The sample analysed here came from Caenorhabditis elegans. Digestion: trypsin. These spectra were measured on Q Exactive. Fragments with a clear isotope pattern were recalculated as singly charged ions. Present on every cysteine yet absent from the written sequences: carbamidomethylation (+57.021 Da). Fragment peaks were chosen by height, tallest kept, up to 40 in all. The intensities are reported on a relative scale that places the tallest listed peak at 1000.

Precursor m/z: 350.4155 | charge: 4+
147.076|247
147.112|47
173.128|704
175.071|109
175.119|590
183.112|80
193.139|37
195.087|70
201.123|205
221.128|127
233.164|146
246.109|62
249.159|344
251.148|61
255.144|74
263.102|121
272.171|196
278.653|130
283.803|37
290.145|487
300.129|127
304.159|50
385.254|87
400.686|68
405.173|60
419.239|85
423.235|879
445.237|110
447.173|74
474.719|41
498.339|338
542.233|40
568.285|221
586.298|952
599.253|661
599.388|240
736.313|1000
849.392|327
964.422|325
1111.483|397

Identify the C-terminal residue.
The residue is arginine (R).

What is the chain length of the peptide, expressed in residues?
The peptide is 12 residues long.

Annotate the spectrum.
* 147.076 = a_2
* 173.128 = internal SL-CO
* 175.071 = b_2
* 175.119 = y_1
* 183.112 = internal SL-H2O
* 195.087 = internal HG
* 201.123 = internal SL
* 246.109 = y_6^3+
* 251.148 = internal IH
* 263.102 = y_4-NH3^2+
* 283.803 = y_7^3+
* 290.145 = y_2
* 300.129 = y_5^2+
* 405.173 = y_3
* 447.173 = internal HGHD
* 542.233 = y_4
* 599.253 = y_5
* 736.313 = y_6
* 849.392 = y_7
* 964.422 = y_8
* 1111.483 = y_9

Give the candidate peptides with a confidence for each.
SSLFDIHGHDDR, probability 0.99